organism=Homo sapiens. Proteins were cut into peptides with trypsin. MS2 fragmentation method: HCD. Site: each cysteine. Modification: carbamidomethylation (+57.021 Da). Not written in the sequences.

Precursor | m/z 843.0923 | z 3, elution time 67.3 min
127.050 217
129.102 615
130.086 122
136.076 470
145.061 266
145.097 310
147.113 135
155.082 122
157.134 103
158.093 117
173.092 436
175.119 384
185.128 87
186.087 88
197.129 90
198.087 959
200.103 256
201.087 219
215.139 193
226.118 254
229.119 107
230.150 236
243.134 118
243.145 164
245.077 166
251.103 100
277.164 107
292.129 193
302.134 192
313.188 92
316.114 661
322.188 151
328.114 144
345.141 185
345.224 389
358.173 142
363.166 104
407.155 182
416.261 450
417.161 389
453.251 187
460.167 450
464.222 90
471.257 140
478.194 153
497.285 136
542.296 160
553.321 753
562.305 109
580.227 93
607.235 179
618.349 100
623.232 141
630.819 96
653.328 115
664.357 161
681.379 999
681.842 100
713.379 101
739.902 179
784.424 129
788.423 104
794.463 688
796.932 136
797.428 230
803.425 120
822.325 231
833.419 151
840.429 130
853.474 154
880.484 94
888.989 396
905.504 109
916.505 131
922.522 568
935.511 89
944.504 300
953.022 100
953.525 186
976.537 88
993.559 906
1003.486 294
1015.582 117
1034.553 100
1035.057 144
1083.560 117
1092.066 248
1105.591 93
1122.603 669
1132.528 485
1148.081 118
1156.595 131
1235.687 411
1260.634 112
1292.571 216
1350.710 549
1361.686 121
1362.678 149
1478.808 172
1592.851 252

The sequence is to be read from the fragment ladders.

In neutral form, the 3+ precursor at m/z 843.0923 has a mass of 2526.255 Da.

Stepping through the y ions from the C-terminus, beginning from water plus a proton (19.018):
y1 175.119: +156.101 = R
y3 345.224: +170.105 = tentatively A + V, or G + L/I, order unknown
y4 416.261: +71.037 = A
y5 553.321: +137.060 = H
y6 681.379: +128.058 = Q
y7 794.463: +113.084 = L/I
y8 922.522: +128.059 = Q
y9 993.559: +71.037 = A
y10 1122.603: +129.044 = E
y11 1235.687: +113.084 = L/I
y12 1350.710: +115.023 = D
y13 1478.808: +128.098 = K
y14 1592.851: +114.043 = N
The whole peptide (MH+) lies 934.41 above the last y ion, matching residues not identified by this step

Stepping through the b ions from the N-terminus, beginning from a proton (1.007):
b ion 145.061: +144.054 = tentatively G + S, order unknown
b ion 345.141: +200.080 = tentatively A + E, order unknown
b ion 460.167: +115.026 = D
b ion 623.232: +163.065 = Y
b ion 822.325: +199.093 = tentatively A + Q, order unknown
b ion 1292.571: +470.246 = residues not identified by this step

Given the precursor mass, the b ion at 822.325 and the y ion at 1592.851 break bonds that are 113.09 apart: L/I

Combined: [gap 144.054][gap 200.080]DY[gap 199.093]LNKDLEAQLQHA[gap 170.105]R. These steps give only the mass of each gap. Mass does not tell L from I, so L stands for either.

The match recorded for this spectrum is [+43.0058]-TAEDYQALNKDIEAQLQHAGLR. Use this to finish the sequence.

144.054: [+43.0058]-T, 144.053 by calculation
200.080: AE, 200.080 by calculation
199.093: QA, 199.096 by calculation
170.105: GL, 170.106 by calculation
The whole peptide comes to 2526.246 Da, against 2526.255 measured.

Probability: 99%
Peaks accounted for: immonium Y at 136.076, b1+ at 145.061, int(AL-CO) at 157.134, y1-NH3+ at 158.093, int(AE-CO) at 173.092, y1+ at 175.119, int(AL) at 185.128, b2-H2O+ at 198.087, int(QA) at 200.103, int(AE) at 201.087, int(IE-CO) at 215.139, int(DI) at 229.119, int(IE) at 243.134, int(NK) at 243.145, int(ED) at 245.077, y5++ at 277.164, int(YQ) at 292.129, int(QAL) at 313.188, int(AED) at 316.114, b3+ at 345.141, y3+ at 345.224, int(NKD) at 358.173, int(YQA) at 363.166, int(DYQ) at 407.155, y4+ at 416.261, y8-NH3++ at 453.251, b4+ at 460.167, int(LNKD) at 471.257, int(DYQA) at 478.194, y9++ at 497.285, y5+ at 553.321, y11++ at 618.349, b5+ at 623.232, y6-NH3+ at 664.357, y6+ at 681.379, y13++ at 739.902, y14-NH3++ at 788.423, y7+ at 794.463, y14++ at 796.932, y14++ 13C at 797.428, b7+ at 822.325, y15++ at 853.474, y16-NH3++ at 880.484, y16++ at 888.989, y8-NH3+ at 905.504, y8+ at 922.522, y17-NH3++ at 944.504, y17++ at 953.022, y17++ 13C at 953.525, y9-NH3+ at 976.537, y9+ at 993.559, y18++ at 1034.553, y18++ 13C at 1035.057, y19-NH3++ at 1083.560, y19++ at 1092.066, y10+ at 1122.603, y20-NH3++ at 1148.081, y20++ at 1156.595, y11+ at 1235.687, b11+ at 1292.571, y12+ at 1350.710, y13+ at 1478.808, y14+ at 1592.851